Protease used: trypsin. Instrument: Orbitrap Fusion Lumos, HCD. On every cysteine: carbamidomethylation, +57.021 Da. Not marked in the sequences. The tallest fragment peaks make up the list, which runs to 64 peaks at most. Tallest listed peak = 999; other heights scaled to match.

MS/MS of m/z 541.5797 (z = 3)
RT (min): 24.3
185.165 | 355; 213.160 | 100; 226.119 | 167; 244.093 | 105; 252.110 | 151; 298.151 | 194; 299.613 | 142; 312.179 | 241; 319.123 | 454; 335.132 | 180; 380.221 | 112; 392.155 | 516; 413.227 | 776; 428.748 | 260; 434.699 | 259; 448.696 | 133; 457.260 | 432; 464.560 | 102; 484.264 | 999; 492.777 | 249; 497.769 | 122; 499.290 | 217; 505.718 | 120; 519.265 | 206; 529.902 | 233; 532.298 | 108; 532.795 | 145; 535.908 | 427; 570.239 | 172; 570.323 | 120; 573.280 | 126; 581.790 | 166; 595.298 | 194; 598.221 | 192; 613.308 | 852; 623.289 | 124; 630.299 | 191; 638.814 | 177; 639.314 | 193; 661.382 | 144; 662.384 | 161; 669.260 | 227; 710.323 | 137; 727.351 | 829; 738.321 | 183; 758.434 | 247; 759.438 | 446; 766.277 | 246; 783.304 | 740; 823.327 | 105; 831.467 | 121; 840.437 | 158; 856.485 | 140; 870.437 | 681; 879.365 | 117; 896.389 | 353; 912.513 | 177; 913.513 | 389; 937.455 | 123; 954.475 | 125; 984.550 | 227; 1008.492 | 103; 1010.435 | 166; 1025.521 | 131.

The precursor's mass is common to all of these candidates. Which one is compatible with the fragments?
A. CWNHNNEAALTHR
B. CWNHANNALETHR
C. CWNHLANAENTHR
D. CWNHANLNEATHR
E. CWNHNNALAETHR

D, peptide CWNHANLNEATHR. The b and y ions that match come to 7 for A, 13 for B, 10 for C, 21 for D and 10 for E.

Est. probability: 99%
Peak annotations: 244.093: internal NE; 252.110: internal NH; 298.151: y(5)-H2O++; 299.613: b(4)++; 312.179: y(2)+; 319.123: a(2)+; 335.132: b(5)++; 392.155: b(6)++; 413.227: y(3)+; 448.696: b(7)++; 484.264: y(4)+; 505.718: b(8)++; 535.908: prec-NH3+++; 570.239: b(9)++; 573.280: y(10)-NH3++; 581.790: y(10)++; 595.298: y(5)-H2O+; 598.221: b(4)+; 613.308: y(5)+; 630.299: y(11)-NH3++; 638.814: y(11)++; 639.314: y(11)++ isotope; 669.260: b(5)+; 710.323: y(6)-NH3+; 727.351: y(6)+; 766.277: b(6)-NH3+; 783.304: b(6)+; 840.437: y(7)+; 879.365: b(7)-NH3+; 896.389: b(7)+; 937.455: y(8)-NH3+; 954.475: y(8)+; 1008.492: y(9)-NH3+; 1010.435: b(8)+; 1025.521: y(9)+